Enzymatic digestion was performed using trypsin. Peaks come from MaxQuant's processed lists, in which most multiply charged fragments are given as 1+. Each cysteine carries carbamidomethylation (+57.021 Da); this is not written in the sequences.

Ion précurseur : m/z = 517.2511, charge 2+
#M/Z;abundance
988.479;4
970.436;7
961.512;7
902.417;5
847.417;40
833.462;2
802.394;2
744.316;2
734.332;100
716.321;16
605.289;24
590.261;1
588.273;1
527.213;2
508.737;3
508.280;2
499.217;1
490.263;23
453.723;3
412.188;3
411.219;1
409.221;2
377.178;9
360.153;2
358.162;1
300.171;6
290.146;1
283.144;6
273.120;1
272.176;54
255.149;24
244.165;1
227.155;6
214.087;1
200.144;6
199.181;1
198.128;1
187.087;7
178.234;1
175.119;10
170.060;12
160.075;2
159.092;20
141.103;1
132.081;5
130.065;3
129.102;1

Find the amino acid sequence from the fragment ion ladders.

The precursor at m/z 517.2511 with charge 2+ has a neutral mass of 1032.488 Da.

y series | from C-terminus | start H2O + H+ (19.018):
y1 175.119: +156.101 = R
y2 290.146: +115.027 = D
y3 377.178: +87.032 = S
y4 490.263: +113.085 = L/I
y5 605.289: +115.026 = D
y6 734.332: +129.043 = E
y7 847.417: +113.085 = L/I
Whole peptide (MH+) minus the last y ion: 186.08 = W

We match the spectrum to WIEDLSDR, calculated mass 1032.488 Da. Note that the steps do not separate L from I.

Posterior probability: 99%
Peak annotations:
mz,ion
175.119,y1
290.146,y2
377.178,y3
490.263,y4
605.289,y5
734.332,y6
847.417,y7
300.171,b2
273.120,y2-NH3
360.153,y3-NH3
716.321,y6-H2O
272.176,a2
508.737,precursor-NH3^2
358.162,int(IED)
159.092,immonium W